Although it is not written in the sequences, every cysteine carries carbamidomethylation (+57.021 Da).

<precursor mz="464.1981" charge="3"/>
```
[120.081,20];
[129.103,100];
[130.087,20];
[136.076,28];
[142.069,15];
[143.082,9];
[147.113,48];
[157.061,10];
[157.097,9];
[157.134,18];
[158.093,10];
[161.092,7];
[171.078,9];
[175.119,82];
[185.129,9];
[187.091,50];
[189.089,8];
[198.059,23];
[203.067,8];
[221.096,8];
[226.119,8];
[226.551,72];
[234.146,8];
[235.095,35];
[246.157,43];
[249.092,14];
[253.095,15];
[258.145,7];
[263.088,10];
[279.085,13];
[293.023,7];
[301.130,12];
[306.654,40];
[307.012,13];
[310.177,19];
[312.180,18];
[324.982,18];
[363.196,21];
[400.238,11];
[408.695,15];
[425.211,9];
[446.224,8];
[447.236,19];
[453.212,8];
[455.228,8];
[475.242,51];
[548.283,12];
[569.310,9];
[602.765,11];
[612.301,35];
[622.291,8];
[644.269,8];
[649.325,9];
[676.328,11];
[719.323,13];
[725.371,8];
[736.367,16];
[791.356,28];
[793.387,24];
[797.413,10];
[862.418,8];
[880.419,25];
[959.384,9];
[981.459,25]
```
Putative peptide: M(ox)MMTSGSTTHYK
Conf.: 45%
Close rivals: MM(ox)MTSGSTTHYK [30%]; MMM(ox)TSGSTTHYK [20%]
The doubt is over which residue is modified.
Fragment annotation (first sequence): y1-H2O (129.103) | y1 (147.113) | imm Y (136.076) | y8 (880.419) | y9 (981.459) | y7 (793.387) | y1-NH3 (130.087) | y3 (447.236) | y2 (310.177) | y6 (736.367) | b2 (279.085) | y4 (548.283)

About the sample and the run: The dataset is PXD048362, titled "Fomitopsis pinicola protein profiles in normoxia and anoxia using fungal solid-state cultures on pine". Taxon: Fomitopsis pinicola. Peptides were generated by digestion with trypsin. Measurements were performed with Orbitrap Exploris 480 as the instrument.